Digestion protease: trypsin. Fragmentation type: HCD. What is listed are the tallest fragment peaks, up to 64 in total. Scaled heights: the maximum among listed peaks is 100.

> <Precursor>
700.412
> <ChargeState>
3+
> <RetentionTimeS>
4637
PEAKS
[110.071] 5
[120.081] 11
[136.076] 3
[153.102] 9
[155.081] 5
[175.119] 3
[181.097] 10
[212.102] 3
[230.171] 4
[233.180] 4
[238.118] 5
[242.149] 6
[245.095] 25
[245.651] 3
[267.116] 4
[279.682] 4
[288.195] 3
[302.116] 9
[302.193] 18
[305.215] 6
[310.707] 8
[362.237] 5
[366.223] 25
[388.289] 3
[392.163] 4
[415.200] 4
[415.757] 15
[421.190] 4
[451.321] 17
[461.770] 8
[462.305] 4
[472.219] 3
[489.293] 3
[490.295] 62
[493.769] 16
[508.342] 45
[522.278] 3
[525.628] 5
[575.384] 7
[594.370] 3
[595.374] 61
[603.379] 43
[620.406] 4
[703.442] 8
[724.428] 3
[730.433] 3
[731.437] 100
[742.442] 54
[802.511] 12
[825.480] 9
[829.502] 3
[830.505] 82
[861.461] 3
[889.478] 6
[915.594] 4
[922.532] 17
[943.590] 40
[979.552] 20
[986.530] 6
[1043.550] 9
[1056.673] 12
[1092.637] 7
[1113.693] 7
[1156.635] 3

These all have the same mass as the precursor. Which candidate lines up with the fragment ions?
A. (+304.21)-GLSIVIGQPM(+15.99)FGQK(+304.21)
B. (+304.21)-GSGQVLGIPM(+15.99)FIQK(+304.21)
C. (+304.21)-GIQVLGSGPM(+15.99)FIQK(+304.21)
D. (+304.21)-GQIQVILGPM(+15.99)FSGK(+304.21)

The peptide is (+304.21)-GQIQVILGPM(+15.99)FSGK(+304.21) (D).

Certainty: 99%
Fragment matches:
| m/z | ion |
|---|---|
| 120.08 | immonium F |
| 155.08 | GP internal |
| 242.15 | QI internal |
| 245.10 | PM(+15.99) internal |
| 302.12 | GPM(+15.99) internal |
| 305.22 | intact tag |
| 362.24 | b(1) |
| 392.16 | PM(+15.99)F internal |
| 415.20 | LGPM(+15.99) internal |
| 451.32 | y(1) |
| 461.77 | y(6)-CH4SO^2 |
| 490.30 | b(2) |
| 493.77 | y(6)^2 |
| 508.34 | y(2) |
| 522.28 | y(7)^2 |
| 575.38 | a(3) |
| 595.37 | y(3) |
| 603.38 | b(3) |
| 703.44 | a(4) |
| 724.43 | y(4)-H2O |
| 731.44 | b(4) |
| 742.44 | y(4) |
| 802.51 | a(5) |
| 825.48 | y(5)-CH4SO |
| 830.51 | b(5) |
| 889.48 | y(5) |
| 915.59 | a(6) |
| 922.53 | y(6)-CH4SO |
| 943.59 | b(6) |
| 979.55 | y(7)-CH4SO |
| 986.53 | y(6) |
| 1043.55 | y(7) |
| 1056.67 | b(7) |
| 1092.64 | y(8)-CH4SO |
| 1113.69 | b(8) |
| 1156.64 | y(8) |